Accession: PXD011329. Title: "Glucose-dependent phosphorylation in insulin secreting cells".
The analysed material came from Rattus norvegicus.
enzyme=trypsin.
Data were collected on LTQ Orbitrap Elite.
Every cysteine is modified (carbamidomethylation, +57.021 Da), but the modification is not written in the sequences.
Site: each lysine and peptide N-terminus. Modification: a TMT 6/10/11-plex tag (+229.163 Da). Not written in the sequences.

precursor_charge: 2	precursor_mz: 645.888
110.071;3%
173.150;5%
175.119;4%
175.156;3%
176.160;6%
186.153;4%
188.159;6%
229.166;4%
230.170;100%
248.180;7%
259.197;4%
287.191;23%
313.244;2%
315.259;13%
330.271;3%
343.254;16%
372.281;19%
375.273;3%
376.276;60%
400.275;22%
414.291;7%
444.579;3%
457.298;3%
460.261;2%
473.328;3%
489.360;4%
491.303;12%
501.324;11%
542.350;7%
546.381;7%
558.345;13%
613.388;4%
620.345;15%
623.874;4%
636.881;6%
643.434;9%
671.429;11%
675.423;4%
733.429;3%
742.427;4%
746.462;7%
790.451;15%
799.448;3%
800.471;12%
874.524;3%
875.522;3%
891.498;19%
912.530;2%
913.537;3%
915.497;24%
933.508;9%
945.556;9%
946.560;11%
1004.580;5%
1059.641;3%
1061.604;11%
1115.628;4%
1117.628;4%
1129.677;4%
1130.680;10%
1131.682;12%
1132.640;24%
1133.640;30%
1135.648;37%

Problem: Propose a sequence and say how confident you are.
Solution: GITGIEDK - 99%

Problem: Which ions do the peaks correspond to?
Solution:
  376.276 y1
  491.303 y2
  620.345 y3
  733.429 y4
  790.451 y5
  891.498 y6
  1004.580 y7
  287.191 b1
  400.275 b2
  501.324 b3
  558.345 b4
  671.429 b5
  800.471 b6
  915.497 b7
  259.197 a1
  372.281 a2
  473.328 a3
  643.434 a5
  636.881 precursor-H2O 2+
  230.170 intact tag